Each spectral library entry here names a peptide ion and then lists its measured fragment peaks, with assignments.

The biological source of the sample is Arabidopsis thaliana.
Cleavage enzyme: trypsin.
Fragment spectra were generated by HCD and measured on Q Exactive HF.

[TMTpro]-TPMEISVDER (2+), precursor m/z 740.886
'101.071' '5.7'
'102.055' '8.5' E immonium
'110.072' '19.1'
'112.087' '5.3' R-NH3 immonium
'116.071' '6.2'
'120.081' '29.7'
'136.076' '14.3'
'158.093' '8.7' y1-NH3
'175.119' '53.4' y1
'219.711' '4.9'
'230.170' '20.7'
'246.076' '4.5'
'263.102' '6.5'
'269.124' '4.6'
'287.134' '5.2' y2-NH3
'304.161' '100.0' y2
'305.214' '18.7' tag ion
'321.209' '9.6'
'358.143' '9.3' int PME
'362.235' '7.3'
'369.187' '6.3'
'374.135' '10.7'
'378.267' '9.7' a1
'386.214' '15.0'
'404.281' '5.7'
'406.261' '35.7' b1
'406.750' '6.5'
'419.729' '5.7'
'431.155' '4.8'
'451.319' '17.0'
'471.227' '6.1' int PMEI
'471.271' '6.3'
'475.319' '6.2' a2
'477.297' '5.2'
'516.781' '5.2'
'531.287' '4.7'
'565.362' '5.0'
'588.403' '9.7'
'606.344' '4.8'
'634.356' '5.1' b3
'644.373' '5.3'
'661.401' '5.8'
'701.394' '16.6'
'718.370' '18.9' y6
'720.382' '13.7'
'734.356' '5.2'
'763.399' '15.3' b4
'838.450' '9.5'
'906.412' '6.3'
'935.504' '21.4'
'963.525' '4.8' b6
'1007.470' '5.4'
'1032.556' '8.7'
'1075.527' '23.2'
'1076.507' '10.0'
'1089.599' '6.4'
'1177.634' '5.9'
'1307.661' '5.1'
'1308.655' '9.2'
'1320.689' '5.5'
'1322.712' '6.3'
'1323.694' '7.9'
'1324.679' '19.4'
'1325.676' '45.0'
Match probability: 0.99